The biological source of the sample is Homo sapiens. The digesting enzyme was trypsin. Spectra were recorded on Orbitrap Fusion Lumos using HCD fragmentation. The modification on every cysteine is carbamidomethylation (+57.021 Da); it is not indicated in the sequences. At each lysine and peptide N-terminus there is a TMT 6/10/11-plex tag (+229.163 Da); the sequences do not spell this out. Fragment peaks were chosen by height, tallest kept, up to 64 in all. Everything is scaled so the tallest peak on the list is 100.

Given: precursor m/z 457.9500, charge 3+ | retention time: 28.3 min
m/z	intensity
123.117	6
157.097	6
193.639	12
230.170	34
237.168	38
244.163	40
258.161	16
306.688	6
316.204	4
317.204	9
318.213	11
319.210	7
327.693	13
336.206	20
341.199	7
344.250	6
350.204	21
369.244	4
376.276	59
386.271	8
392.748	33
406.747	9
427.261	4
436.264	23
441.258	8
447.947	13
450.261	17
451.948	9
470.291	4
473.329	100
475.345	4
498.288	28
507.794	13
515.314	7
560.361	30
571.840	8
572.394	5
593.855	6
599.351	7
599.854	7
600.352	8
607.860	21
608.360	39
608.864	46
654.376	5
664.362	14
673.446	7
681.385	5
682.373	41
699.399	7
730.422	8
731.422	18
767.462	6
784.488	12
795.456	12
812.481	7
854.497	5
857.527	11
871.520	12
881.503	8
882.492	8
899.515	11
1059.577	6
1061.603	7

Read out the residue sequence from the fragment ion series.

For precursor m/z 457.9500 and charge 3+: neutral mass 1370.828 Da.

y series (read from the C-terminus; start 19.018, water plus a proton):
y1 376.276: +357.258 = K(+229.16)
y2 473.329: +97.053 = P
y3 560.361: +87.032 = S
y4 673.446: +113.085 = L/I
y6 857.527: +184.081 = a mass that would fit P + S
MH+ - last y ion: 514.31 = a mass that would fit E + R, or V + W, after taking off the terminal +229.16

The b series is read from the N-terminus and starts from a proton (1.007):
b1 386.271: +385.264 = R with the terminal +229.16
b2 515.314: +129.043 = E
b4 699.399: +184.085 = a mass that would fit P + S
b5 812.481: +113.082 = L/I
b6 899.515: +87.034 = S
(MH+ - H2O) less the final b ion: 454.31 = a mass that would fit K(+229.16) + P

Partial sequence: RE[184.085]LSPK. Each L may be isoleucine.

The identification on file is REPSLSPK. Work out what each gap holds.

- PS: calculated 184.085, observed 184.085
Calculated mass 1370.829 Da; observed 1370.828 Da.

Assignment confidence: 0.99
Peaks accounted for:
473.329	y2
376.276	y1
682.373	b4-NH3
237.168	y2++
230.170	tag ion
560.361	y3
498.288	b2-NH3
350.204	b4++
450.261	b6++
258.161	b2++
795.456	b5-NH3
193.639	b1++
871.520	a6
784.488	a5
857.527	y6
899.515	b6
406.747	b5++
451.948	prec-H2O+++
386.271	b1
882.492	b6-NH3
881.503	b6-H2O
441.258	b6-H2O++
699.399	b4
341.199	b4-H2O++
673.446	y4
812.481	b5
515.314	b2
306.688	b3++
681.385	b4-H2O